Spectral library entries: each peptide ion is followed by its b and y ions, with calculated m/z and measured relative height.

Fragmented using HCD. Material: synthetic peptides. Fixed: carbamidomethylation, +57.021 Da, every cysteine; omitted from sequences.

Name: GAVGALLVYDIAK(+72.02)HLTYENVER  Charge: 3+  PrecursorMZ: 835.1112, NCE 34
{1822.897, 24} [y14]
{1659.834, 14} [y13]
{1431.723, 44} [y11]
{1360.686, 43} [y10]
{1160.569, 100} [y9]
{1138.600, 16} [y19^2]
{1074.570, 15} [y17^2]
{1023.511, 79} [y8]
{1018.028, 44} [y16^2]
{961.486, 43} [y15^2]
{911.952, 40} [y14^2]
{910.427, 66} [y7]
{809.379, 34} [y6]
{772.907, 12} [y12^2]
{680.846, 10} [y10^2]
{646.315, 15} [y5]
{582.361, 13} [b7]
{580.788, 13} [y9^2]
{517.273, 20} [y4]
{469.277, 20} [b6]
{356.193, 37} [b5]
{285.156, 20} [b4]
{228.134, 33} [b3]
{175.119, 56} [y1]
{129.066, 14} [b2]

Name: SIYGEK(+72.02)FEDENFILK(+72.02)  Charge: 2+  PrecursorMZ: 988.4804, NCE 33
{1775.837, 16} [y13]
{1612.774, 54} [y12]
{1555.753, 18} [y11]
{1226.594, 19} [y9]
{1079.526, 17} [y8]
{550.251, 13} [b5]
{421.208, 19} [b4]
{364.187, 20} [b3]
{201.123, 100} [b2]

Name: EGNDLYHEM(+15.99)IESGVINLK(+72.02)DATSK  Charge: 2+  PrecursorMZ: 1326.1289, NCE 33
{1304.706, 46} [y12]
{1105.426, 36} [b9]
{1061.584, 52} [y9]
{958.390, 66} [b8]
{948.500, 71} [y8]
{829.348, 97} [b7]
{721.373, 64} [y6]
{521.257, 100} [y5]
{406.230, 58} [y4]
{335.193, 87} [y3]
{234.145, 63} [y2]
{147.113, 28} [y1]

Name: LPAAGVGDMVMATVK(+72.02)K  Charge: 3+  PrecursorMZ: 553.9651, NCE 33
{1151.580, 4} [y10]
{1042.506, 3} [b11]
{911.466, 30} [b10]
{848.491, 9} [y7]
{812.397, 65} [b9]
{749.423, 100} [y6]
{681.357, 82} [b8]
{618.382, 90} [y5]
{566.330, 5} [b7]
{547.345, 55} [y4]
{509.308, 17} [b6]
{446.297, 24} [y3]
{410.240, 7} [b5]
{375.215, 8} [y6^2]
{353.218, 10} [b4]
{347.229, 84} [y2]
{282.181, 6} [b3]
{274.176, 3} [y4^2]
{211.144, 11} [b2]
{147.113, 10} [y1]

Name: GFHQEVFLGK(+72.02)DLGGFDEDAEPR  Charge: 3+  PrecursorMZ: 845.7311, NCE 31
{1520.686, 4} [y13]
{1500.748, 2} [b13]
{1443.727, 3} [b12]
{1330.643, 8} [b11]
{1320.570, 25} [y12]
{1215.616, 1} [b10]
{1205.543, 14} [y11]
{1092.459, 100} [y10]
{1035.438, 37} [y9]
{1015.500, 33} [b9]
{978.416, 15} [y8]
{958.478, 43} [b8]
{845.900, 54} [y15^2]
{831.348, 44} [y7]
{760.847, 3} [y13^2]
{750.878, 11} [b13^2]
{722.367, 4} [b12^2]
{716.321, 21} [y6]
{698.326, 61} [b6]
{608.311, 3} [b10^2]
{599.257, 20} [b5]
{587.278, 27} [y5]
{546.733, 2} [y10^2]
{508.253, 7} [b9^2]
{472.251, 34} [y4]
{470.215, 21} [b4]
{423.201, 6} [b7^2]
{342.156, 5} [b3]
{294.143, 3} [y5^2]
{272.172, 72} [y2]
{205.097, 10} [b2]
{175.119, 18} [y1]

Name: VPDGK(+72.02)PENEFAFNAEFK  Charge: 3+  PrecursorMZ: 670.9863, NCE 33
{1038.474, 59} [b9]
{973.478, 53} [y8]
{909.431, 24} [b8]
{826.409, 100} [y7]
{795.388, 48} [b7]
{755.372, 84} [y6]
{608.304, 53} [y5]
{569.293, 91} [b5]
{519.741, 15} [b9^2]
{494.261, 22} [y4]
{423.224, 11} [y3]
{369.177, 15} [b4]
{312.155, 25} [b3]
{294.181, 61} [y2]
{197.128, 21} [b2]
{147.113, 44} [y1]